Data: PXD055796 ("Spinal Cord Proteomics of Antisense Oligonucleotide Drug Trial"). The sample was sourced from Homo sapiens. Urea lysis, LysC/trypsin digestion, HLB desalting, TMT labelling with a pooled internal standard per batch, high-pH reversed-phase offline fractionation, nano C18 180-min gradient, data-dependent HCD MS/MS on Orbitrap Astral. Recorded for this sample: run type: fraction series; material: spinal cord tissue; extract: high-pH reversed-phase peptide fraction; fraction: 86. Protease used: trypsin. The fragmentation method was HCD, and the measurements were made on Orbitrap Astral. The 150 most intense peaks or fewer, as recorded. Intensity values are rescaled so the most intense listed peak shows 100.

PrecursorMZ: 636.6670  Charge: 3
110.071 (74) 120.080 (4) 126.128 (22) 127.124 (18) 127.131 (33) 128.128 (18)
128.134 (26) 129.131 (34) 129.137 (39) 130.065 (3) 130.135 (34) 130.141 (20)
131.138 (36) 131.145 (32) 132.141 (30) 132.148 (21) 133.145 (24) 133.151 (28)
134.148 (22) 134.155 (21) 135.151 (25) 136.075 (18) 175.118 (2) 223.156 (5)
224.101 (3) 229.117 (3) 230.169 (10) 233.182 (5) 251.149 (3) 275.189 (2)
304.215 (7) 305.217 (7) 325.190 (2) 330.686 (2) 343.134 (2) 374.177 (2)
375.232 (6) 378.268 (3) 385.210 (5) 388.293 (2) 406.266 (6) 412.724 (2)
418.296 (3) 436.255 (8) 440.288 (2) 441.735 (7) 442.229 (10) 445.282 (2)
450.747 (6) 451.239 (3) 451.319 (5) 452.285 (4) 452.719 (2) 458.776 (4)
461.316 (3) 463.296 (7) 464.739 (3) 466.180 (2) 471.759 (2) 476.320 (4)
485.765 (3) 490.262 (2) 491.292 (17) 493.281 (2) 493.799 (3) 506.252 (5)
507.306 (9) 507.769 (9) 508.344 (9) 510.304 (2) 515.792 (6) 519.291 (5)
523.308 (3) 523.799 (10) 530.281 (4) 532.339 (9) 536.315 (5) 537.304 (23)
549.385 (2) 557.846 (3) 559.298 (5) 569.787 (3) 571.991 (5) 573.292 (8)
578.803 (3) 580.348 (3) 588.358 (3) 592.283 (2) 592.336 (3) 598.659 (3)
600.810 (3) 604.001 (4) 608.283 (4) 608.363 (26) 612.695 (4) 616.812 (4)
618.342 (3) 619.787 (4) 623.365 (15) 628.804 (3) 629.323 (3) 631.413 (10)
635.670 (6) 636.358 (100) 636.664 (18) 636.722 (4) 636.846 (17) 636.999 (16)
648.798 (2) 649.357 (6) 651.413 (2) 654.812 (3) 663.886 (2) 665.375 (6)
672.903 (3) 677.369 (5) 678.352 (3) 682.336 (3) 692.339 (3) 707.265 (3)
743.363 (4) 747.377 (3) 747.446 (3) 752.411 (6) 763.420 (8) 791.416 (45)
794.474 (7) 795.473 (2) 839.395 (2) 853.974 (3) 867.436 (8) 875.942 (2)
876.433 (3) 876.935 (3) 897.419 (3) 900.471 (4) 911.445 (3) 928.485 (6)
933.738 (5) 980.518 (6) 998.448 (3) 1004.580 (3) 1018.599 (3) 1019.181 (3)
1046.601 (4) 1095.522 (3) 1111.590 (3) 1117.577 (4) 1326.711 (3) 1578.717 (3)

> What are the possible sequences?
[TMTpro]-WWNHIDEDGK[TMTpro]
P(correct): 99%

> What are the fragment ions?
451.319 [y1 +K[TMTpro]], 508.344 [y2 +G], 623.365 [y3 +D], 752.411 [y4 +E], 867.436 [y5 +D], 980.518 [y6 +I], 1117.577 [y7 +H], 559.298 [y7++], 491.292 [b1 +[TMTpro]-W], 677.369 [b2 +W], 791.416 [b3 +N], 928.485 [b4 +H], 464.739 [b4++], 578.803 [b6++ +ID], 911.445 [b4-NH3], 569.787 [b6-H2O++], 463.296 [a1], 763.420 [a3], 636.664 [p+++], 110.071 [imm(H)], 126.128 [tag reporter], 127.124 [tag reporter], 127.131 [tag reporter], 128.128 [tag reporter], 128.134 [tag reporter], 129.131 [tag reporter], 129.137 [tag reporter], 130.135 [tag reporter], 130.141 [tag reporter], 131.138 [tag reporter], 131.145 [tag reporter], 132.141 [tag reporter], 132.148 [tag reporter], 133.145 [tag reporter], 133.151 [tag reporter], 134.148 [tag reporter], 134.155 [tag reporter], 135.151 [tag reporter], 636.999 [p+++ iso1]

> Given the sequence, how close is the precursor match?
Calc. m/z 636.6680, error -1.6 ppm.

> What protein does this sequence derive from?
Golgi apparatus membrane protein TVP23 homolog B (TVP23B, Q9NYZ1), residues 92 to 101; the same sequence is also encoded elsewhere (other genes: 1).

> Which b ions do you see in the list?
b1, b2, b3, b4 and b6.